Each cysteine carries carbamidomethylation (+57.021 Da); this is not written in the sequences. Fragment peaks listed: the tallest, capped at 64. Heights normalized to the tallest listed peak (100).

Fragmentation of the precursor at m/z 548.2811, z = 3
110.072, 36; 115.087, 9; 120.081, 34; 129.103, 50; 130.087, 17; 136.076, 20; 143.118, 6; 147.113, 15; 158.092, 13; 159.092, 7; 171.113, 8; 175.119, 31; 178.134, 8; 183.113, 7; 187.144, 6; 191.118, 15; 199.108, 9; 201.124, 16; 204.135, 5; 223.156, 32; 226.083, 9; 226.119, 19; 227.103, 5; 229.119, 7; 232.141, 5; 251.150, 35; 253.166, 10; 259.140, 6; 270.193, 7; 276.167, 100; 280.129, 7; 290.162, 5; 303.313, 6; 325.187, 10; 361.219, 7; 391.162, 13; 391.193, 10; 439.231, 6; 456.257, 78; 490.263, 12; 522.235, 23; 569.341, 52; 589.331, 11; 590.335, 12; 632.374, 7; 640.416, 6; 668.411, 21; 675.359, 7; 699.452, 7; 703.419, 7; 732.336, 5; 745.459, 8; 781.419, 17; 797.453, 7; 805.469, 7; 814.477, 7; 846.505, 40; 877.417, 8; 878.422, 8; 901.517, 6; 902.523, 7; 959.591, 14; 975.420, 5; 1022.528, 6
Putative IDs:
  IRADIVEN[Ammonia-loss]QVMDTR 40%
  IRADIVENQ[Ammonia-loss]VMDTR 30%
Precursor neutral mass: 1641.821 Da
Identified fragments (first sequence):
110.072, 36 [none]; 115.087, 9 [none]; 120.081, 34 [none]; 129.103, 50 [none]; 130.087, 17 [none]; 136.076, 20 [none]; 143.118, 6 [none]; 147.113, 15 [none]; 158.092, 13 [y1-17]; 159.092, 7 [none]; 171.113, 8 [none]; 175.119, 31 [y1]; 178.134, 8 [none]; 183.113, 7 [none]; 187.144, 6 [none]; 191.118, 15 [none]; 199.108, 9 [none]; 201.124, 16 [none]; 204.135, 5 [none]; 223.156, 32 [none]; 226.083, 9 [none]; 226.119, 19 [none]; 227.103, 5 [none]; 229.119, 7 [none]; 232.141, 5 [none]; 251.150, 35 [none]; 253.166, 10 [b2-17]; 259.140, 6 [y2-17]; 270.193, 7 [b2]; 276.167, 100 [y2]; 280.129, 7 [none]; 290.162, 5 [none]; 303.313, 6 [none]; 325.187, 10 [none]; 361.219, 7 [none]; 391.162, 13 [none]; 391.193, 10 [y3]; 439.231, 6 [b4-17]; 456.257, 78 [b4]; 490.263, 12 [none]; 522.235, 23 [y4]; 569.341, 52 [b5]; 589.331, 11 [none]; 590.335, 12 [none]; 632.374, 7 [none]; 640.416, 6 [a6]; 668.411, 21 [b6]; 675.359, 7 [none]; 699.452, 7 [none]; 703.419, 7 [none]; 732.336, 5 [y6-17]; 745.459, 8 [none]; 781.419, 17 [none]; 797.453, 7 [b7]; 805.469, 7 [none]; 814.477, 7 [none]; 846.505, 40 [none]; 877.417, 8 [none]; 878.422, 8 [none]; 901.517, 6 [none]; 902.523, 7 [none]; 959.591, 14 [none]; 975.420, 5 [y8]; 1022.528, 6 [b9]

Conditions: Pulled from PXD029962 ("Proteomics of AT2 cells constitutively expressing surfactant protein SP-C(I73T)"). Species of origin: Mus musculus. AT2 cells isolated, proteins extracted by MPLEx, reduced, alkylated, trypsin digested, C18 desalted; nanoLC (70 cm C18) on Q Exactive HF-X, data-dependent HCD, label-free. Sample details: strain: C57BL/6J; material: isolated lung alveolar type 2 cells; genotype: wild type (WT/CreERT). The peptides result from digestion with trypsin. Frag. method: HCD.